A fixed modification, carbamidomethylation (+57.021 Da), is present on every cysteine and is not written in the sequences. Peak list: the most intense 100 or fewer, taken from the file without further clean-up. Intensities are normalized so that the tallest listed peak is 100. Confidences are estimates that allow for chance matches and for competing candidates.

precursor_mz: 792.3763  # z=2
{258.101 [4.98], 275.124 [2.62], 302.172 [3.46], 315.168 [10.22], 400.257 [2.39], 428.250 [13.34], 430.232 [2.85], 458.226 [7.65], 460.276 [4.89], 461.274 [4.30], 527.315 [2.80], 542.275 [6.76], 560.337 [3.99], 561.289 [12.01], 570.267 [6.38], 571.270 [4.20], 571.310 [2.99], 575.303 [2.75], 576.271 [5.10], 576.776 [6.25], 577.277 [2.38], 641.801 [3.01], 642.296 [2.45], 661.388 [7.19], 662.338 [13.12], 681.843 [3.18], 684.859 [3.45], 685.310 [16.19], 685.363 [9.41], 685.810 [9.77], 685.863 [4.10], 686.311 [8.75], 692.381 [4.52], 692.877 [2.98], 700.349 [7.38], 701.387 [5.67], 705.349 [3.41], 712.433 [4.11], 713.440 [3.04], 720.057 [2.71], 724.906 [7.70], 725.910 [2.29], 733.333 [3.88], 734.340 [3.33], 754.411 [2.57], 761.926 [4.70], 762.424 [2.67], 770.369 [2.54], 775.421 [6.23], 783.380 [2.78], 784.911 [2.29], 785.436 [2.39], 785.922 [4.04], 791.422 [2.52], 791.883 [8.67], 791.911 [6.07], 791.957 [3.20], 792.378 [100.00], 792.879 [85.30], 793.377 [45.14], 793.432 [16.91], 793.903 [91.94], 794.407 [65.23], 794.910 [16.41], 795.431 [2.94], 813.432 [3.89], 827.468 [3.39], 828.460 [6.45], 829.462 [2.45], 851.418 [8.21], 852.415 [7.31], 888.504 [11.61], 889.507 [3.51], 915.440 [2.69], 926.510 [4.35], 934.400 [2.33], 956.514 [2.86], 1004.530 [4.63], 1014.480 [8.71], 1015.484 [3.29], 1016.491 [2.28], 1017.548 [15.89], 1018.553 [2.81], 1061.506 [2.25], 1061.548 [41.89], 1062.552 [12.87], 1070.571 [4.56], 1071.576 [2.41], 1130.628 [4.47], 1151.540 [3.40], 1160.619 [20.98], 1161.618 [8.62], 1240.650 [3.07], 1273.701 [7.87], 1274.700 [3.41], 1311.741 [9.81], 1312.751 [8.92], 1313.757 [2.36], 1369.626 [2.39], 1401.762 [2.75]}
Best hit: TLSMHYFEDELAK (prob. 99%)
Mods: none
Formula: C71H106N16O23S
Calculated monoisotopic mass: 1582.7337 Da
Mass error: +2.7 ppm
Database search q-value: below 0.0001
Assigned peaks:
* 302.172 = b3
* 460.276 = y4
* 542.275 = a5
* 570.267 = b5
* 571.270 = b5 iso1
* 575.303 = y5
* 576.271 = y9 2+
* 576.776 = y9 2+ iso1
* 577.277 = y9 2+ iso2
* 641.801 = y10 2+
* 642.296 = y10 2+ iso1
* 685.310 = y11 2+
* 685.810 = y11 2+ iso1
* 686.311 = y11 2+ iso2
* 733.333 = b6
* 734.340 = b6 iso1
* 783.380 = parent-H2O 2+
* 792.378 = parent 2+
* 792.879 = parent 2+ iso1
* 793.377 = parent 2+ iso2
* 851.418 = y7
* 852.415 = y7 iso1
* 1014.480 = y8
* 1015.484 = y8 iso1
* 1016.491 = y8 iso2
* 1151.540 = y9
* 1369.626 = y11

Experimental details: Species: Adineta vaga. Recorded for this sample: material: whole animal soluble protein extract. Digested with trypsin. What were the spectra measured on? timsTOF Pro.